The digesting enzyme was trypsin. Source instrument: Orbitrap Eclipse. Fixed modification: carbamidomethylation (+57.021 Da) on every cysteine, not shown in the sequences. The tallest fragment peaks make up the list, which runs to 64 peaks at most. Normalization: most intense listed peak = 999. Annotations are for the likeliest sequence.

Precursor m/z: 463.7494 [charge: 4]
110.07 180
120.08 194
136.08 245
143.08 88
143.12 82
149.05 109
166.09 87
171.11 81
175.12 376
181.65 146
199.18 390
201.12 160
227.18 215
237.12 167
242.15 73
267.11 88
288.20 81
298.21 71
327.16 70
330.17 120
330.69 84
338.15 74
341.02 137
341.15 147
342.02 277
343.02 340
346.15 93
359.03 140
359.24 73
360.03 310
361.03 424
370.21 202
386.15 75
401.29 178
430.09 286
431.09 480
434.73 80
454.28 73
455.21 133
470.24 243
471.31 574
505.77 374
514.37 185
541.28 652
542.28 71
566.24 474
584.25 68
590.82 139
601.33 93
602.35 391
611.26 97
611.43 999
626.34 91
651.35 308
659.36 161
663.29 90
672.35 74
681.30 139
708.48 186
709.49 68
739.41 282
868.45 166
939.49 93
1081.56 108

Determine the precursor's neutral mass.
Taking the proton mass 1.00728 off the m/z and then multiplying by 4 gives 1850.968 Da.

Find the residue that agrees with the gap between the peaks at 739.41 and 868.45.
The observed gap, 129.04, agrees with the residue mass of glutamate (E), 129.04.

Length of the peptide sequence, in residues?
Length: 18 residues.

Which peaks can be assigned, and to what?
y1 at 175.12, y4 at 471.31, y5 at 602.35, y6 at 739.41, y6 2+ at 370.21, y7 at 868.45, y7 2+ at 434.73, y8 at 939.49, y8 2+ at 470.24, y9 2+ at 505.77, y10 at 1081.56, y10 2+ at 541.28, y11 2+ at 590.82, y12 2+ at 626.34, b3 at 330.17, b6 at 601.33, b7 at 672.35, y4-NH3 at 454.28, AAV internal at 242.15, AEH internal at 338.15, H immonium at 110.07

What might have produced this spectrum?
{"LTDLSAAVAAAEHMPAKR": "high, 99%"}
Looks chimeric with: EPHYGPPPLLLR, charge 3, m/z 463.59; its peaks: y2 at 288.20, y3 at 401.29, y4 at 514.37, b5 at 584.25, y5 at 611.43, b6 at 681.30, y6 at 708.48